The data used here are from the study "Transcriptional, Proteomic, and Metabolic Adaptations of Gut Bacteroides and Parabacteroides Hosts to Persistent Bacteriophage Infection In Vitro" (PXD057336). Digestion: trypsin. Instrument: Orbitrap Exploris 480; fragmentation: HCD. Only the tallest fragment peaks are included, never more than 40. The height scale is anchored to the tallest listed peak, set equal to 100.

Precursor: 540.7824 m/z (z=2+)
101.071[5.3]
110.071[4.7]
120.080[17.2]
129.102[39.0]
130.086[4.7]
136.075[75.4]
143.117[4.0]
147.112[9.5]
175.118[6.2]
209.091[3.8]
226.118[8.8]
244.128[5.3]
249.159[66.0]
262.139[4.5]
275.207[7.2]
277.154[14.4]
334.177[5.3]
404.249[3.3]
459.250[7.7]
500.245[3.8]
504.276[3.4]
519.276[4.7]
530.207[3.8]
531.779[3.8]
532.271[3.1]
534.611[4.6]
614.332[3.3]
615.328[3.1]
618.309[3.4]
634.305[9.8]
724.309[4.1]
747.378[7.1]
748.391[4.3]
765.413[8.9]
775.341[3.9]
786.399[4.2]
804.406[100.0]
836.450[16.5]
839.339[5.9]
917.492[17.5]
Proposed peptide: YLGLDDEKK, probability 0.99
Mods: none
Theoretical neutral mass: 1079.5499 Da
Precursor mass error: +0.3 ppm
Share of listed intensity explained: 73%
Stretches of unproven order: none
Identified fragments:
101.071[5.3] ?
110.071[4.7] ?
120.080[17.2] ?
129.102[39.0] y1-18
130.086[4.7] y1-17
136.075[75.4] imm Y
143.117[4.0] ?
147.112[9.5] y1
175.118[6.2] ?
209.091[3.8] ?
226.118[8.8] ?
244.128[5.3] ?
249.159[66.0] a2
262.139[4.5] ?
275.207[7.2] y2
277.154[14.4] b2
334.177[5.3] b3
404.249[3.3] y3
459.250[7.7] y8(2+)
500.245[3.8] ?
504.276[3.4] ?
519.276[4.7] y4
530.207[3.8] ?
531.779[3.8] p-18(2+)
532.271[3.1] p-17(2+)
534.611[4.6] ?
614.332[3.3] ?
615.328[3.1] ?
618.309[3.4] ?
634.305[9.8] y5
724.309[4.1] ?
747.378[7.1] ?
748.391[4.3] ?
765.413[8.9] ?
775.341[3.9] ?
786.399[4.2] y7-18
804.406[100.0] y7
836.450[16.5] ?
839.339[5.9] ?
917.492[17.5] y8